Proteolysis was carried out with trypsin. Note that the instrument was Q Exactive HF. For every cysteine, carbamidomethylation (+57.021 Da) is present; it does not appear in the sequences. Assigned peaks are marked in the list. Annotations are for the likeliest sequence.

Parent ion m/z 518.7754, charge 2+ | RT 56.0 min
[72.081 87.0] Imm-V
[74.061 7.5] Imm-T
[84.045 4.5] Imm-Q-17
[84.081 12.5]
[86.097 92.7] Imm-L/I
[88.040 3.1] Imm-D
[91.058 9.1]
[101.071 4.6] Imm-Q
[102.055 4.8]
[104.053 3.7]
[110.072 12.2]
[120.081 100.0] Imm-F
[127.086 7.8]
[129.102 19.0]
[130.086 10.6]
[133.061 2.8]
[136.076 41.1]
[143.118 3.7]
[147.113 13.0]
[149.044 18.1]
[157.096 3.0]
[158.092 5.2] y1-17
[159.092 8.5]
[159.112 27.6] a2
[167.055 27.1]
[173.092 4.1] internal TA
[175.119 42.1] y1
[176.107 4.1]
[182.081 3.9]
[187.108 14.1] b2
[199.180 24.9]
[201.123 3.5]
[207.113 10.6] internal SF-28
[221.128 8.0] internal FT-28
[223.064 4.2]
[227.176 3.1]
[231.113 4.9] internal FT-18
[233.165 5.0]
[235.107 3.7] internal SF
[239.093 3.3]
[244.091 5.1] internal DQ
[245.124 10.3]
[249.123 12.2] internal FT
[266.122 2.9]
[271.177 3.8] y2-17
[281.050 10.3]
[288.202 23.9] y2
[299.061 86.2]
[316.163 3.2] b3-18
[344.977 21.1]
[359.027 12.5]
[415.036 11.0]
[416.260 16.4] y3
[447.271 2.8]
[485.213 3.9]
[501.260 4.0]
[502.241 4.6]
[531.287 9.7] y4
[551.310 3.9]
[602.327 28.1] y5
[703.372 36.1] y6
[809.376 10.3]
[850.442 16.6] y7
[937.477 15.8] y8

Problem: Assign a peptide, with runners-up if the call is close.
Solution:
1. VSFTADQIR, 99%